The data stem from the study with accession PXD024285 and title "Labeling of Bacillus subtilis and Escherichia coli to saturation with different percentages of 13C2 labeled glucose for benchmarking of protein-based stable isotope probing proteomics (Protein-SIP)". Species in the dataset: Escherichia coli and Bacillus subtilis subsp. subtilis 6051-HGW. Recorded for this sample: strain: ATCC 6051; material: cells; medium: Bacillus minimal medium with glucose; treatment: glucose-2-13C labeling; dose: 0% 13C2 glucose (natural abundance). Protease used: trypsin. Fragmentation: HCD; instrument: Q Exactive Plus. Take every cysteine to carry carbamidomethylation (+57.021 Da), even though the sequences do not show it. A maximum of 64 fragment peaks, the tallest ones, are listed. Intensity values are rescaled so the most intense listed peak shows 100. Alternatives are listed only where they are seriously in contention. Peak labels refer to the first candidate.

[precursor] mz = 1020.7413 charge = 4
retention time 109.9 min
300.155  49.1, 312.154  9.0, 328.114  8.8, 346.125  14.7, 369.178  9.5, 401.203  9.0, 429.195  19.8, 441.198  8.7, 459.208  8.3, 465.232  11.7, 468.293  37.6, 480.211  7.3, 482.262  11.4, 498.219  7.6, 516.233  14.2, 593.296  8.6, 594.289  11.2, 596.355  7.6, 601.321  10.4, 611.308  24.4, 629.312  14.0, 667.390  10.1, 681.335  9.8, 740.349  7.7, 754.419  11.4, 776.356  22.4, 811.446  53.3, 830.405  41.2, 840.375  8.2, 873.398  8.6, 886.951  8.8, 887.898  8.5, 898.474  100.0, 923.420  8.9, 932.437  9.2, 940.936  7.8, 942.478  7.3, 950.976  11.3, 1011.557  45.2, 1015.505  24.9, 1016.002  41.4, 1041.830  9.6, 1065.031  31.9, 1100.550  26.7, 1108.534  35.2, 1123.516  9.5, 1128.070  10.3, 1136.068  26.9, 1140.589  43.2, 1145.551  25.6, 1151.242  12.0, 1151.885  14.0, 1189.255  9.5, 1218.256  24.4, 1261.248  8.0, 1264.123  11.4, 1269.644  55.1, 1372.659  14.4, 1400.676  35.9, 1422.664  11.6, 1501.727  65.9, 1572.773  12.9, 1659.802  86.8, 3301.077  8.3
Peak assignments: 468.29 y4, 596.36 y5, 667.39 y6, 754.42 y7, 811.45 y8, 898.47 y9, 1011.56 y10, 1140.59 y11, 1269.64 y12, 1400.68 y13, 1501.73 y14, 1572.77 y15, 1659.80 y16, 830.41 y16++, 886.95 y17++, 950.98 y18++, 1015.51 y19++, 1065.03 y20++, 1100.55 y21++, 1136.07 y22++, 1264.12 y25++, 300.16 b3, 429.20 b4, 516.23 b5, 629.31 b6, 940.94 b18++, 498.22 b5-H2O, 611.31 b6-H2O, 740.35 b7-H2O, 401.20 a4, 601.32 a6, 328.11 internal EES-H2O, 346.13 internal EES, 459.21 internal LEES, 1016.00 y19++ iso1
Peptide: GLEESIESINQHTDGQAAAVEQISATMQ(deam)EISGSAQHLAK
Reliability: near certain
Could also be: none in contention
PTMs: deamidation on Q28; Formula: C169H275N49O66S; Calculated mass: 4078.9389 Da; Precursor error: -0.7 ppm; Source protein: Putative sensory transducer protein YfmS (yfmS, O06477); Residues: 239-277; Organism: Bacillus subtilis; Order taken from the database: G1-E3, E7-D14, G15-A17, H36-K39